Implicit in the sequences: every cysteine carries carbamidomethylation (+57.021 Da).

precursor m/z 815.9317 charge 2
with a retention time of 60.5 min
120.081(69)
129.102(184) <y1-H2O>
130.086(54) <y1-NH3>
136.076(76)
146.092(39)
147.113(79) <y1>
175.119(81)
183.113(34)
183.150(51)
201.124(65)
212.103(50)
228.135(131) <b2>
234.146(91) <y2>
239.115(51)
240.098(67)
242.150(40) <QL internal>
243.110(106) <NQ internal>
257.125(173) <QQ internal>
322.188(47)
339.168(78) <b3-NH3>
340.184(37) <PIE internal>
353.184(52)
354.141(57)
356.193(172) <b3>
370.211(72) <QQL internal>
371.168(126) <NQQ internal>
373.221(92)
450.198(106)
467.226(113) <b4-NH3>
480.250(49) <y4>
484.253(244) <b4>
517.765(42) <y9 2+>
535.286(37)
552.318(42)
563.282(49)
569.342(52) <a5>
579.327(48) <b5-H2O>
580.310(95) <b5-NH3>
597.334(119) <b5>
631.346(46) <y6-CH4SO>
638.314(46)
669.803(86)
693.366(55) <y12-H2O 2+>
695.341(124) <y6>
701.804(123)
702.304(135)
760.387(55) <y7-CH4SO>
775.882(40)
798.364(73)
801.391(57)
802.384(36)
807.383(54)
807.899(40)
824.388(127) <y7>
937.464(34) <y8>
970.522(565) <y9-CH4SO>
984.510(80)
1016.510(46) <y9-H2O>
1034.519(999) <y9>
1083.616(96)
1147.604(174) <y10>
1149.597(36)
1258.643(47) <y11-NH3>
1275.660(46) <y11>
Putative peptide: LNQQLPIESQM[+15.9949]VSK, almost certain, 99%
Modifications: oxidation on M11
Calculated mass: 1629.8396 Da
Bond coverage: 10 of 13
Species: Homo sapiens
Measured neutral mass: 1629.849 Da
Peptide ends: one end was not made by the enzyme

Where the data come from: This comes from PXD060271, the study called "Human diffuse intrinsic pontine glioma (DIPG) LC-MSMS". The material is from Homo sapiens. Experimental condition: material: cells; extract: anti-Flag immunoprecipitation. Proteolysis was carried out with trypsin. For these measurements the instrument was Q Exactive HF and fragmentation was done by HCD.